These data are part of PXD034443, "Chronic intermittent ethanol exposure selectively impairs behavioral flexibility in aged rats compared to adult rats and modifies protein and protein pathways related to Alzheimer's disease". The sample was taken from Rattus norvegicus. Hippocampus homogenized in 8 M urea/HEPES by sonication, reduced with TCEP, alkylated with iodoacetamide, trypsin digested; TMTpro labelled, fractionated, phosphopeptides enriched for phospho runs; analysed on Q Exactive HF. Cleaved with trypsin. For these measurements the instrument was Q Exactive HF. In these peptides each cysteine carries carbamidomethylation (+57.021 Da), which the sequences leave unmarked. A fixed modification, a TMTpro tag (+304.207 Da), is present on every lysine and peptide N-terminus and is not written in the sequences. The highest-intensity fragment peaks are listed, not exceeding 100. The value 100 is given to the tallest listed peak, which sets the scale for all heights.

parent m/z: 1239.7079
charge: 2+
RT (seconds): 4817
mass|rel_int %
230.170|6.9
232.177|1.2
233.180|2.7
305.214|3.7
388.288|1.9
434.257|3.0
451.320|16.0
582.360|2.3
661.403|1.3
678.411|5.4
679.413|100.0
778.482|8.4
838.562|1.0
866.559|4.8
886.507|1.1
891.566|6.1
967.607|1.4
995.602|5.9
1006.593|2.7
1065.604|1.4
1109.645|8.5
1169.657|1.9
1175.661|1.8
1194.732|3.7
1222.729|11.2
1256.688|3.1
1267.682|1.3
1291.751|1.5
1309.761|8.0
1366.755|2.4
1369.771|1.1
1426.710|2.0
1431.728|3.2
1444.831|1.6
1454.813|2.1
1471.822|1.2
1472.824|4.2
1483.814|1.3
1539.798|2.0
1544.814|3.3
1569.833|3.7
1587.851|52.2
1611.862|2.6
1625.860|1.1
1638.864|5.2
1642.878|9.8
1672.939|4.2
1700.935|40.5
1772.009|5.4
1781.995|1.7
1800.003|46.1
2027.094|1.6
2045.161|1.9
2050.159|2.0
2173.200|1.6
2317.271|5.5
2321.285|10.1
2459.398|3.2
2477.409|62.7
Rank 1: EKENLSYDLVPMK - near certain
Modifications: only the fixed ones
Calculated monoisotopic mass: 2477.4021 Da
Error: -0.4 ppm
Bond coverage: 12 of 12
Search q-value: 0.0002
Source protein: Heat shock protein 105 kDa (Hsph1, Q66HA8)
Residues: 83-95
Organism: Rattus norvegicus
Neutral mass: 2477.401 Da
Stretches of unproven order: none
Fragment matches:
  679.413 y3
  1587.851 b8
  1800.003 b10
  1700.935 b9
  451.320 y1
  1222.729 b5
  1109.645 b4
  778.482 y4
  1309.761 b6
  891.566 y5
  995.602 b3
  1772.009 a10
  866.559 b2
  1672.939 a9
  1472.824 b7
  1194.732 a5
  305.214 tag ion
  1569.833 b8-18
  1256.688 y8
  434.257 b1
  1006.593 y6
  582.360 y2
  1454.813 b7-18
  1169.657 y7
  2045.161 y12
  1781.995 b10-18
  1444.831 a7
  1291.751 b6-18
  967.607 a3
  1483.814 y10
  661.403 y3-18
  1369.771 y9
  838.562 a2